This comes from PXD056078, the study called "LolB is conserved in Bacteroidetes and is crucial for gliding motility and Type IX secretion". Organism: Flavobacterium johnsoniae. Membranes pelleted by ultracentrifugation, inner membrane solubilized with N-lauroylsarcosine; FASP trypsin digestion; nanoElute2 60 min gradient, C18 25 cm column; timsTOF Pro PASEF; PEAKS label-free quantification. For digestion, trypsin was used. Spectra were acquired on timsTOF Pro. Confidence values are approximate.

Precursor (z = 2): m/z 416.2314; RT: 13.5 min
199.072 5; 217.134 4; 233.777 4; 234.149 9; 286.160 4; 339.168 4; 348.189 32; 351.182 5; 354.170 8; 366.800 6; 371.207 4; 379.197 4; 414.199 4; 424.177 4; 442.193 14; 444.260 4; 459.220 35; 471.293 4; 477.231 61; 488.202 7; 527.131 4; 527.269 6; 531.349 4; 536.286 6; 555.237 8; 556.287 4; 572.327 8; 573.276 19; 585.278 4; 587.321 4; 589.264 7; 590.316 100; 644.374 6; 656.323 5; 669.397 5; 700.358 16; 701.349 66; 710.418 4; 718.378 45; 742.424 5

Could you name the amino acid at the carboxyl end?
It is lysine (K).

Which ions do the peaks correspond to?
590.316,y5
701.349,y6-NH3
477.231,y4
718.378,y6
459.220,y4-H2O
348.189,y3
700.358,y6-H2O
234.149,y2
351.182,y6-NH3^2+

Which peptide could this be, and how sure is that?
  LQIENSK - 0.99

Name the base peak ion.
m/z 590.316 is y5: the last 5 residues (IENSK), charge 1+.

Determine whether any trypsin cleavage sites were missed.
There are none.

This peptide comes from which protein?
Outer membrane protein TolC (SAMN05444388_11041, A0A1M5SL23), residues 334 to 340.